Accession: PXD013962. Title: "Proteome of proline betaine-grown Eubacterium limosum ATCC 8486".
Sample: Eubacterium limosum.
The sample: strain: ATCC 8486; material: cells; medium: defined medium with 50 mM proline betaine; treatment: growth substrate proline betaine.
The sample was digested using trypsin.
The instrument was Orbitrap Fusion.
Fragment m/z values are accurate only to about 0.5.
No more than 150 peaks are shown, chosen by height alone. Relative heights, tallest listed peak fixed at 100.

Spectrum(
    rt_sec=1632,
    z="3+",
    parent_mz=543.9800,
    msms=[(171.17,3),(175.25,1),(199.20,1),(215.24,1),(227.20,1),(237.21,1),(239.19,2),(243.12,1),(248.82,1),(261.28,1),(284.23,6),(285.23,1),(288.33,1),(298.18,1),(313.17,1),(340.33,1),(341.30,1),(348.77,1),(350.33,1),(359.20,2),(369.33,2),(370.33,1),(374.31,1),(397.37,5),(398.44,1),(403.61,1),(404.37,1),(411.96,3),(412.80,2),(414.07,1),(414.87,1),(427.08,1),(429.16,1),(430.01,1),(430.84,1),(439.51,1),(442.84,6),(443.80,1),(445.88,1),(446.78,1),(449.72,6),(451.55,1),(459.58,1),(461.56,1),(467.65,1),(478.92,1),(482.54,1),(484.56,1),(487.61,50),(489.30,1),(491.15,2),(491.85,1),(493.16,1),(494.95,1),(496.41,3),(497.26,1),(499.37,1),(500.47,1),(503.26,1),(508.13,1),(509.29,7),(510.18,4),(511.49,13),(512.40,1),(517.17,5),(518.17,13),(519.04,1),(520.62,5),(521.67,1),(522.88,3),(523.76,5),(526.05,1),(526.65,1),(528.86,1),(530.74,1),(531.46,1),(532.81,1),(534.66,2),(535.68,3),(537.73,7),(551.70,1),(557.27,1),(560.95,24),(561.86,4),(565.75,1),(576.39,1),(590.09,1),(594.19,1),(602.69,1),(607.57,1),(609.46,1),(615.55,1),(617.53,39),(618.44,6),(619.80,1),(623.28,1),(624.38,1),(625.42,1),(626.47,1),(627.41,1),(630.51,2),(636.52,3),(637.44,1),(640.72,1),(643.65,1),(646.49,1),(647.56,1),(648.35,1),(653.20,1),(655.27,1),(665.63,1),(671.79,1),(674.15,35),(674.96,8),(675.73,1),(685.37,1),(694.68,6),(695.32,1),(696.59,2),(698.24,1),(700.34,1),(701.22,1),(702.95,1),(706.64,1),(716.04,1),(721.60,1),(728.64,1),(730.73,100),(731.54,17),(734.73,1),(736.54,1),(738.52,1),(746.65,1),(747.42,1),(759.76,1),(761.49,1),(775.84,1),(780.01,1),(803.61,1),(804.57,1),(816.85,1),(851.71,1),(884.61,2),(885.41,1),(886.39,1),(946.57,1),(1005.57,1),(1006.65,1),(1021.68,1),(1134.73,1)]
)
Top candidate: AVLLIVHGMAEHAIR
How sure: 50%
Alternative assignments: AVLIIVHGMAEHAIR (confidence 50%)
Measured neutral mass: 1628.918 Da
Marked peaks (top candidate):
- b2, 171.17
- b3, 284.23
- y3, 359.20
- a4, 369.33
- b4, 397.37
- b4 iso1, 398.44
- y8++, 442.84
- y12+++, 449.72
- y13+++, 487.61
- y4, 496.41
- y4 iso1, 497.26
- y9++, 511.49
- y14+++, 520.62
- y10++, 560.95
- y11++, 617.53
- b12++, 636.52
- y12++, 674.15
- y6, 696.59
- y13++, 730.73
- y8, 884.61
- y8 iso1, 885.41